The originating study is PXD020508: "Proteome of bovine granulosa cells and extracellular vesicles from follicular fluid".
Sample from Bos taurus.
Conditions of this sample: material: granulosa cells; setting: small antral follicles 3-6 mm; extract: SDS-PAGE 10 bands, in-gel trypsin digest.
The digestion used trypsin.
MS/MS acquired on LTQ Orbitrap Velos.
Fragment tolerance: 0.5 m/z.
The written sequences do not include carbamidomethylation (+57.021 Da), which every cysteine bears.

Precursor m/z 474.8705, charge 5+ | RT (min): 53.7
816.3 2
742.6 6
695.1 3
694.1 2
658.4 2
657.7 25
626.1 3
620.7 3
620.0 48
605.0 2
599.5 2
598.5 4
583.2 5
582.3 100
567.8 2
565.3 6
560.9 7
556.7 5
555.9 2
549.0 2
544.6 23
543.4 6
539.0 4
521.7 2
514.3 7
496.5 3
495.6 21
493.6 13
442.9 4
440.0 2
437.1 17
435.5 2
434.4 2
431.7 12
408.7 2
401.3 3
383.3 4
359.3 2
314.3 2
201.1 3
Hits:
1. LSSLIIIM[Oxidation]PHHVEPLERLEK (99%)
Elemental formula: C107H180N28O30S | Explained intensity: 67% | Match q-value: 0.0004 | Order not fixed by the main ion series: L1-S2, S3-L4, P9-E13, P14-K20
Fragment assignments:
201.1 b2
383.3 b4-H2O
401.3 b4
442.9 y7++
495.6 y12+++
514.3 b5
544.6 y13+++
582.3 y14+++
620.0 y15+++
657.7 y16+++
742.6 y12++